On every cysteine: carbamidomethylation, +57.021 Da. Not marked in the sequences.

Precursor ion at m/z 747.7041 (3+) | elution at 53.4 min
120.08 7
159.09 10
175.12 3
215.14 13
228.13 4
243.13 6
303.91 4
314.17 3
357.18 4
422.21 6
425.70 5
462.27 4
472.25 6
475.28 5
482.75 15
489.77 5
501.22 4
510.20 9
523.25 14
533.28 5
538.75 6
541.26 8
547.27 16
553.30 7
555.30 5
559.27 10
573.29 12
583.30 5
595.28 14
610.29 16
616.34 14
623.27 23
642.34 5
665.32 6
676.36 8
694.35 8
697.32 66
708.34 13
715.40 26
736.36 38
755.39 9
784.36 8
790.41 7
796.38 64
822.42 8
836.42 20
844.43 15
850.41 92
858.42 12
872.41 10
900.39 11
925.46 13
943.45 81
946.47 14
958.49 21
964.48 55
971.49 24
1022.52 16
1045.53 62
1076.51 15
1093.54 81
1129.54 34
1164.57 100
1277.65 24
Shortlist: {"SALGTEPVVEQWFVSSTGSMK via the M+1 peak": "90%"}
PTMs: none; Calculated monoisotopic mass: 2239.0831 Da; Bonds covered: 8 of 20; Measured neutral mass: 2240.090 Da (M+1 peak)
Peak identities: 120.08 -> immonium F | 159.09 -> immonium W | 357.18 -> int. VEQ | 422.21 -> y4+ | 523.25 -> y5+ | 541.26 -> b6-H2O+ | 553.30 -> int. PVVEQ | 559.27 -> b6+ | 610.29 -> y6+ | 697.32 -> y7+ | 755.39 -> b8+ | 796.38 -> y8+ | 943.45 -> y9+

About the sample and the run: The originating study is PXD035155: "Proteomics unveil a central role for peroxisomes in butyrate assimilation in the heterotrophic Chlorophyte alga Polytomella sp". Source organism: Polytomella sp. SAG 198.80. Experimental condition: strain: SAG 198.80; material: cells; medium: HBP medium with butyrate (1 gC/L); time: exponential growth phase. Proteins were subjected to digestion with trypsin. The spectra were recorded on Q Exactive HF.